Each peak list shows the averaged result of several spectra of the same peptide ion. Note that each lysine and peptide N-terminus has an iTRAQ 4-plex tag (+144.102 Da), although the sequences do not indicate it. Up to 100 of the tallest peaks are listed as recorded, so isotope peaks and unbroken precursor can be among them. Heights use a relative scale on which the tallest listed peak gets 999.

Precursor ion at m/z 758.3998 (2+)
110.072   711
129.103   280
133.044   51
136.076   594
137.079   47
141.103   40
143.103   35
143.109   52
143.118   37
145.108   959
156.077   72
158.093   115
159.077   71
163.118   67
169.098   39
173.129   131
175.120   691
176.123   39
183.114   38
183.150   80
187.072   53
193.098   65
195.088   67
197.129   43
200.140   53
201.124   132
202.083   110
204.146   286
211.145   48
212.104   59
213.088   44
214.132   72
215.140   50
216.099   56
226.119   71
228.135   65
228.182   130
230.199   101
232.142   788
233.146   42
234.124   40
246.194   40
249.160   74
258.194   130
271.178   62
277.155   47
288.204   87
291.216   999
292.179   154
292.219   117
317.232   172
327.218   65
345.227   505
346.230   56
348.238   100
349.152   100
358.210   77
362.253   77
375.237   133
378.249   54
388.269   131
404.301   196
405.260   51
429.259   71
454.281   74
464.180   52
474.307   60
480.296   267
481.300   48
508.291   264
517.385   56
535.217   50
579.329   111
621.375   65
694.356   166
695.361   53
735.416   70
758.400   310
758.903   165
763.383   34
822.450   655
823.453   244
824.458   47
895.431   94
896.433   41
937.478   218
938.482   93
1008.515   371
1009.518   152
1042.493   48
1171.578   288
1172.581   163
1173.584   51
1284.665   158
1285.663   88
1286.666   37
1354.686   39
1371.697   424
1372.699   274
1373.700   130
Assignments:
175.120,y1 +R
288.204,y2 +I
375.237,y3 +S
474.307,y4 +V
621.375,y5 +F
735.416,y6 +N
822.450,y7 +S
937.478,y8 +D
1008.515,y9 +A
1171.578,y10 +Y
1284.665,y11 +L
232.142,b1 +S
345.227,b2 +L
508.291,b3 +Y
579.329,b4 +A
694.356,b5 +D
895.431,b7 +SN
1042.493,b8 +F
158.093,y1-NH3
271.178,y2-NH3
358.210,y3-NH3
327.218,b2-H2O
763.383,b6-H2O
204.146,a1
317.232,a2
480.296,a3
758.400,p++
159.077,int AD-CO
173.129,int SI-CO
183.114,int SI-H2O
187.072,int AD
201.124,int SI
202.083,int SN
249.160,int LY-CO
277.155,int LY
349.152,int SNF
464.180,int DSNF
136.076,imm. Y
145.108,whole tag
137.079,imm. Y iso1
176.123,y1 iso1
233.146,b1 iso1
346.230,b2 iso1
481.300,a3 iso1
695.361,b5 iso1
758.903,p++ iso1
823.453,y7 iso1
824.458,y7 iso2
896.433,b7 iso1
938.482,y8 iso1
1009.518,y9 iso1
1172.581,y10 iso1
1173.584,y10 iso2
1285.663,y11 iso1
1286.666,y11 iso2
Sequences that fit:
#1 SLYADSNFVSIR	99%
Formula: C65[13C]3H106N17[15N]O21; Theoretical neutral mass: 1514.7851 Da; Protein match: RNA-splicing ligase RtcB homolog (RTCB, Q8IIU6); Taxon: Plasmodium falciparum

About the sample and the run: This one is from Plasmodium falciparum. Fragmentation | HCD.